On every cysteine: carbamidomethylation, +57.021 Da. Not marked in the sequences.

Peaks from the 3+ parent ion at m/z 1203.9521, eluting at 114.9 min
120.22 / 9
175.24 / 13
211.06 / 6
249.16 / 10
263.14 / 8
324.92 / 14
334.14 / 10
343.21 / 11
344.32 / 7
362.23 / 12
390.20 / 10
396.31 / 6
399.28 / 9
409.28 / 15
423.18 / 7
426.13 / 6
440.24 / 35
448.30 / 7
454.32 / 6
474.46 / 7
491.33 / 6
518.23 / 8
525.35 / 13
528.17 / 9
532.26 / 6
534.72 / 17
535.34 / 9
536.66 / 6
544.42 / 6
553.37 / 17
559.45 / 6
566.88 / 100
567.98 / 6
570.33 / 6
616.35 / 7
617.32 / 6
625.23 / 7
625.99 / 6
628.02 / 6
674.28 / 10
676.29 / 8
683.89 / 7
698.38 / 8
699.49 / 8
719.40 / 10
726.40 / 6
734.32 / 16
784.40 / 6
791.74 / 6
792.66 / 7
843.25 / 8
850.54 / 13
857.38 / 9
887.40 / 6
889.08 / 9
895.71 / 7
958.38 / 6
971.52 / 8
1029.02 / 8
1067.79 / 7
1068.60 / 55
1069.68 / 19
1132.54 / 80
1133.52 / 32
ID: TTFNQPGHLATVVAFDLPINDLIPPGM[Oxidation]PLDSFR
Confidence in the match: fairly confident, 90%
PTMs: oxidation on M27 | Molecular formula: C165H253N41O48S | Bonds covered: 9 of 32 | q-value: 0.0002 | Residues the ladder does not order: T1-A10, T11-V13, F15-D16, L17-I23, P25-M27, P28-D30, S31-F32
Identified fragments:
y10(2+) 566.88
y10 1132.54
y10 isotope 1133.52
b10(2+) 534.72
y6 734.32
y3 409.28
y1 175.24
b16(2+) 850.54
b14(2+) 719.40
imm(F) 120.22
y9(2+) 518.23
b13(2+) 683.89

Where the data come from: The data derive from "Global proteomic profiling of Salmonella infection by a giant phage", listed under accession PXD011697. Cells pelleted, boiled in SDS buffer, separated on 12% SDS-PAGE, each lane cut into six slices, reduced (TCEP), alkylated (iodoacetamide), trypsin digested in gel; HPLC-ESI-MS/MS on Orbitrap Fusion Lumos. The sample: organism: Salmonella enterica serovar Typhimurium; material: cells; medium: M9CA medium with glucose. Proteins were proteolysed with trypsin. Spectrometer: Orbitrap Fusion Lumos. Low-resolution MS/MS; allow 0.5 m/z on fragment masses.